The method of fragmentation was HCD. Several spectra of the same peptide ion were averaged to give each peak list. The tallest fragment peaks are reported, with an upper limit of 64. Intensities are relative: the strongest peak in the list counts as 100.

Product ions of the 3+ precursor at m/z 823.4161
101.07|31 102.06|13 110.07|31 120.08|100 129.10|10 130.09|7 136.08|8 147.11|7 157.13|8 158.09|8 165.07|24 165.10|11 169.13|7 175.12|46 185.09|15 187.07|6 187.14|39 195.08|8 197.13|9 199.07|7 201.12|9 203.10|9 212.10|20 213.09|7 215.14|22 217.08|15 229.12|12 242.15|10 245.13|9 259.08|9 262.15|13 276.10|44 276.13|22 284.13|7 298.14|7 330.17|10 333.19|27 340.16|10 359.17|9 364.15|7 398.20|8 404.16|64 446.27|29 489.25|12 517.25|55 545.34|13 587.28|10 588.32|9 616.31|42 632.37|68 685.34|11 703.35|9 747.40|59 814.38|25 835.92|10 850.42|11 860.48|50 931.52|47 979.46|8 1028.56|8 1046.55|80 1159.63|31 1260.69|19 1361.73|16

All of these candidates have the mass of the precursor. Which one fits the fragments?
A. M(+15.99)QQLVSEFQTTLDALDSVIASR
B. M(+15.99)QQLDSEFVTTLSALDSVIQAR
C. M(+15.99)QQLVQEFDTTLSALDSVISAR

Which one? A, M(+15.99)QQLVSEFQTTLDALDSVIASR.

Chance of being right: 99%
Fragment annotation: 175.12 = y1; 262.15 = y2; 333.19 = y3; 446.27 = y4; 545.34 = y5; 632.37 = y6; 747.40 = y7; 860.48 = y8; 931.52 = y9; 1046.55 = y10; 1159.63 = y11; 1260.69 = y12; 1361.73 = y13; 276.10 = b2; 404.16 = b3; 517.25 = b4; 616.31 = b5; 703.35 = b6; 979.46 = b8; 158.09 = y1-NH3; 245.13 = y2-NH3; 212.10 = b2-CH4SO; 259.08 = b2-NH3; 340.16 = b3-CH4SO; 685.34 = b6-H2O; 814.38 = b7-H2O; 489.25 = a4; 588.32 = a5; 185.09 = internal-TT-H2O; 187.07 = internal-DA; 187.14 = internal-TL-CO; 197.13 = internal-TL-H2O; 199.07 = internal-SE-H2O; 201.12 = internal-LD-CO; 203.10 = internal-TT; 215.14 = internal-TL; 217.08 = internal-SE; 229.12 = internal-LD; 242.15 = internal-QL; 276.13 = internal-FQ; 330.17 = internal-TLD; 364.15 = internal-SEF; 101.07 = immonium Q; 102.06 = immonium E; 120.08 = immonium F